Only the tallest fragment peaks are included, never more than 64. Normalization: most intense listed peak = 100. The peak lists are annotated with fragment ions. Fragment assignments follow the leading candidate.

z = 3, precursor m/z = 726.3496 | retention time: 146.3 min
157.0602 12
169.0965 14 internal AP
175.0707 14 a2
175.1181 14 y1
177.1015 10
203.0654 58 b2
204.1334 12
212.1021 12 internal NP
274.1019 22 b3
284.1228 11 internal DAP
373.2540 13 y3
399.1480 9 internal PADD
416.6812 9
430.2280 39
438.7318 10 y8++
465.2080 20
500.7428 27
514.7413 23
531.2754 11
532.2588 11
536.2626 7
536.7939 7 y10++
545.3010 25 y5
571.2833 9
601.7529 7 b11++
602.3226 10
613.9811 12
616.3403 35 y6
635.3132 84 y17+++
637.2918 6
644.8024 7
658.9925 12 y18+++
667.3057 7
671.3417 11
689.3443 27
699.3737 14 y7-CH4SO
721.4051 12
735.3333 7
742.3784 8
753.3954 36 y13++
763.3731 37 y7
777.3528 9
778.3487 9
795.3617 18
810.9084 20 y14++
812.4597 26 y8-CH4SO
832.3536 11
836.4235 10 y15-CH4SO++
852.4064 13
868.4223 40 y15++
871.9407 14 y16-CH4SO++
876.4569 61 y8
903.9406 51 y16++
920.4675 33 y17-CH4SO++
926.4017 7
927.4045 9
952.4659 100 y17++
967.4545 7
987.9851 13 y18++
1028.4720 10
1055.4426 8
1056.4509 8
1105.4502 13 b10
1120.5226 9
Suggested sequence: SDAPADDYRNPVLM[Oxidation]AGDVVR, probability 0.99
Mods: oxidation on M14
Formula: C91H145N27O33S
Precursor error: +2.3 ppm
Backbone bonds with an ion: 14 of 19
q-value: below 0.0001
Precursor neutral mass: 2176.027 Da

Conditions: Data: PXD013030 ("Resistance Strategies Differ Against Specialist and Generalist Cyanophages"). Recorded for this sample: organism: Synechococcus; treatment: cyanophage infection. Proteins were proteolysed with trypsin. Acquisition details: instrument Q Exactive, fragmentation HCD.